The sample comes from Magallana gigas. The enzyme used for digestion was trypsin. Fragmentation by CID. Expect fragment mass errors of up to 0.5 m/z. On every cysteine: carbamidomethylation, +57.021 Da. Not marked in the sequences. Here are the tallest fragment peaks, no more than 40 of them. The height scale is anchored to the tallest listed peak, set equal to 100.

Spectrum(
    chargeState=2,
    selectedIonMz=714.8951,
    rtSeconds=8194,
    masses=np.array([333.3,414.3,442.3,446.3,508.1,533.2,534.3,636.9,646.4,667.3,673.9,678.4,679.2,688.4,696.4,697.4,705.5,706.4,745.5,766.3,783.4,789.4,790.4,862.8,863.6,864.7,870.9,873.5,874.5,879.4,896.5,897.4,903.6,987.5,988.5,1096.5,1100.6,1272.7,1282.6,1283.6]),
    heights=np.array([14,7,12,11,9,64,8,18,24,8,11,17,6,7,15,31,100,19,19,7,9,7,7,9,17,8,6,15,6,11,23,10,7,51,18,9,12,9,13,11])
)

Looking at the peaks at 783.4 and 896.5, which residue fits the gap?
The step is 113.1; leucine or isoleucine (L/I) has residue mass 113.1 and matches it.

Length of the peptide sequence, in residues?
Peptide length = 13 residues.

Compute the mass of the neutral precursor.
Applying (m/z − 1.00728) × 2 yields 1427.776 Da.

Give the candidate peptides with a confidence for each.
GVGDINQVISLWK
Probability: 0.99

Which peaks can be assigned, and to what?
y2 333.3
a5 414.3
b5 442.3
y3 446.3
y4 533.2
y4 isotope 534.3
y11++ 636.9
y5 646.4
b7-NH3 667.3
p-H2O++ 705.5
y6 745.5
b8-NH3 766.3
b8 783.4
y7 873.5
y7 isotope 874.5
b9-NH3 879.4
b9 896.5
b9 isotope 897.4
y8 987.5
y8 isotope 988.5
b11 1096.5
y9 1100.6
y11 1272.7
b12 1282.6
b12 isotope 1283.6

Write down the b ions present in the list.
b5, b8, b9, b11 and b12.

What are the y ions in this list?
y2, y3, y4, y5, y6, y7, y8, y9 and y11.

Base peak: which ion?
The m/z 705.5 peak is p-H2O++, meaning the whole peptide after loss of water.

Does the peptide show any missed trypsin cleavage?
It has none.